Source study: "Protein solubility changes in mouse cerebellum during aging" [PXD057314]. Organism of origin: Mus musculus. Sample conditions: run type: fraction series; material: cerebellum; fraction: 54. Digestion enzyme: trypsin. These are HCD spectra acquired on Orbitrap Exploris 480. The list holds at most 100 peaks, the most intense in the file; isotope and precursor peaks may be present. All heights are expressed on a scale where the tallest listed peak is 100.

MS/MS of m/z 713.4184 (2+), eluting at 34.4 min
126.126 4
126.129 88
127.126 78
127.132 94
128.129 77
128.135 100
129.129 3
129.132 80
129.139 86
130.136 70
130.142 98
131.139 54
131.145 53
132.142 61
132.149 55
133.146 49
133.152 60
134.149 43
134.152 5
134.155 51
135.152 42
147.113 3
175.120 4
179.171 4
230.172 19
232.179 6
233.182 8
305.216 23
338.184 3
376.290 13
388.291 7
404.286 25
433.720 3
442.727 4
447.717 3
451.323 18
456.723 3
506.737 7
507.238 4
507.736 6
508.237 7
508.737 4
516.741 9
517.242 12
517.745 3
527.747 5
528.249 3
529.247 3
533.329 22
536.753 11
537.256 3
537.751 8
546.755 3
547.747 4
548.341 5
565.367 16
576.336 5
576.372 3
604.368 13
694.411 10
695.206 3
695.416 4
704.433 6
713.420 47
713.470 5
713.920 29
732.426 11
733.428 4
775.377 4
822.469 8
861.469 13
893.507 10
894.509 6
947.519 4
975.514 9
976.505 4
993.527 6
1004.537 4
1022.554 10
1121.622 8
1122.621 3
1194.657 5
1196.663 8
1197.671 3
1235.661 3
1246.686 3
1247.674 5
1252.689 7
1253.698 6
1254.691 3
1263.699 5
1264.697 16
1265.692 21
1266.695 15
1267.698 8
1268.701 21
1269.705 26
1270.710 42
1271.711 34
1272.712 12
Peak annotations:
* 128.135 = tag reporter
* 130.142 = tag reporter
* 127.132 = tag reporter
* 126.129 = tag reporter
* 129.139 = tag reporter
* 129.132 = tag reporter
* 127.126 = tag reporter
* 128.129 = tag reporter
* 130.136 = tag reporter
* 132.142 = tag reporter
* 133.152 = tag reporter
* 132.149 = tag reporter
* 131.139 = tag reporter
* 131.145 = tag reporter
* 134.155 = tag reporter
* 133.146 = tag reporter
* 713.420 = prec^2
* 134.149 = tag reporter
* 135.152 = tag reporter
* 713.920 = prec^2 M+1
* 404.286 = b1
* 305.216 = tag ion
* 533.329 = b2
* 451.323 = y1
* 565.367 = y2
* 861.469 = b5
* 376.290 = a1
* 604.368 = b3
* 732.426 = b4
* 1022.554 = y6
* 694.411 = y3
* 893.507 = y5
* 975.514 = b6
* 822.469 = y4
* 704.433 = a4
* 894.509 = y5 M+1
* 548.341 = y2-NH3
* 134.152 = tag reporter
* 733.428 = b4 M+1
* 126.126 = tag reporter
* 695.416 = y3 M+1
* 1004.537 = y6-H2O
* 947.519 = a6
* 576.372 = a3
* 129.129 = tag reporter
First choice: (tmtpro)-VEAQENK(tmtpro)
P(correct): 99%
Share of listed intensity explained: 78%
Order taken from the database: none